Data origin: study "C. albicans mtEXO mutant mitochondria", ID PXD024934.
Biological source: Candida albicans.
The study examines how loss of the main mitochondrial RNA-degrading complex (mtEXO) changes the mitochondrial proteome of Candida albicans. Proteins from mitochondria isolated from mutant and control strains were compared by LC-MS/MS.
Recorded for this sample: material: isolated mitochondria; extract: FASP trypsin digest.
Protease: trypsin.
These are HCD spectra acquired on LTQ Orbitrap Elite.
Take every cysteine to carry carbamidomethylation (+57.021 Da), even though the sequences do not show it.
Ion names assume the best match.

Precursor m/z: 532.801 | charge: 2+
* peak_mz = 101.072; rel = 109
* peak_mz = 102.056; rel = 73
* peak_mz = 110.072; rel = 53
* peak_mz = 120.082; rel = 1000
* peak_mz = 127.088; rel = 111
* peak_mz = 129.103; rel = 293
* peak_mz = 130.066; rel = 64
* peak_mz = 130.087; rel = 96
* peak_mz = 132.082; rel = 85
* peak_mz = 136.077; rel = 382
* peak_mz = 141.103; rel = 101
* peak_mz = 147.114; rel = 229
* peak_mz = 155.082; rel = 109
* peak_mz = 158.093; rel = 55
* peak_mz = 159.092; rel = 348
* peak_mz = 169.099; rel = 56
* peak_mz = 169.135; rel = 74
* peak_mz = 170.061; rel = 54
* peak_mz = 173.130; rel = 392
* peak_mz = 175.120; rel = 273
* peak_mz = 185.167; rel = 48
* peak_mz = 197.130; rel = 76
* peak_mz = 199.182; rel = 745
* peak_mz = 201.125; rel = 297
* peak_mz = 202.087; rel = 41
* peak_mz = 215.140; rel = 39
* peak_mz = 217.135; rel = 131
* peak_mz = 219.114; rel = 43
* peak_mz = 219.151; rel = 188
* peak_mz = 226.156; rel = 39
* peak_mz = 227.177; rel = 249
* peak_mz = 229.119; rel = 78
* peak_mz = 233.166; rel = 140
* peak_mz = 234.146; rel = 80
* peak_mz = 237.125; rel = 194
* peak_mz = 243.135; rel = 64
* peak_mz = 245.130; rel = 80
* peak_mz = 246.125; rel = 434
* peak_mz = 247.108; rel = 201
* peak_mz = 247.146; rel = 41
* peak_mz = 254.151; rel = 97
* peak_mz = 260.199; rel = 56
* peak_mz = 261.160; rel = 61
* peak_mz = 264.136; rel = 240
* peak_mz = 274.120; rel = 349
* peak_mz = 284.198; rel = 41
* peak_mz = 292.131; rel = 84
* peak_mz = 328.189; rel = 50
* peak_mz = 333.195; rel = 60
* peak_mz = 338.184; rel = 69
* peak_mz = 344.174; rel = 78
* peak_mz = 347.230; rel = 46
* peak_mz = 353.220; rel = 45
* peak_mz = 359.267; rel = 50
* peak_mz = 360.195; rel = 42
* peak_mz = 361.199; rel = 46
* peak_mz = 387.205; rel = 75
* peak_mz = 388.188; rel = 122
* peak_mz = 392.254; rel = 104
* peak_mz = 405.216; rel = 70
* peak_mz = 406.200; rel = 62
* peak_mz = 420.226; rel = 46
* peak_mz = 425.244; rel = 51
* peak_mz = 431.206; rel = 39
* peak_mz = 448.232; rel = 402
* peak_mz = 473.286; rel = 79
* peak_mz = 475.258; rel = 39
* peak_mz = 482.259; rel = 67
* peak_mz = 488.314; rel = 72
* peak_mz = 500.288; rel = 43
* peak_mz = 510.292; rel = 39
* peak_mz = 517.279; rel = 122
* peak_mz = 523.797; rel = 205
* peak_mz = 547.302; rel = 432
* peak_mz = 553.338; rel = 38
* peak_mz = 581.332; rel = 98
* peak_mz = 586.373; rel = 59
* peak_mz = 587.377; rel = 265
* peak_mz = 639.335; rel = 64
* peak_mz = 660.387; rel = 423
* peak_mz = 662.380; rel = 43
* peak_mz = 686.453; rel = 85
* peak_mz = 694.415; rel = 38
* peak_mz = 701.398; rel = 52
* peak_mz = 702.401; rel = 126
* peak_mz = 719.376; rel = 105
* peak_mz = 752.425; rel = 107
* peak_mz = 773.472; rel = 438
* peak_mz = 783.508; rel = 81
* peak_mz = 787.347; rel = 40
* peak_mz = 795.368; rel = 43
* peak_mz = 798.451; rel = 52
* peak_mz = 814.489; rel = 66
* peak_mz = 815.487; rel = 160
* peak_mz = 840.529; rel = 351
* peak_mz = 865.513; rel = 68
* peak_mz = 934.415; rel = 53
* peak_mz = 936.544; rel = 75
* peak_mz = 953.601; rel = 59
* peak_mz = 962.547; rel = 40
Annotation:
- 175.120: y1 +R
- 361.199: y2 +W
- 448.232: y3 +S
- 547.302: y4 +V
- 660.387: y5 +L
- 773.472: y6 +L
- 936.544: y7 +Y
- 292.131: b2 +QY
- 405.216: b3 +L
- 158.093: y1-NH3
- 344.174: y2-NH3
- 431.206: y3-NH3
- 274.120: b2-H2O
- 387.205: b3-H2O
- 388.188: b3-NH3
- 500.288: b4-H2O
- 101.072: a1
- 264.136: a2
- 523.797: parent-H2O 2+
- 136.077: imm. Y
- 159.092: imm. W
Leading candidate: QYLLVSWR - confident
Molecular formula: C51H77N13O12
Monoisotopic mass: 1063.5815 Da
Bonds covered: 7 of 7
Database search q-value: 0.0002
Observed mass: 1063.587 Da
Order not shown by the fragments: none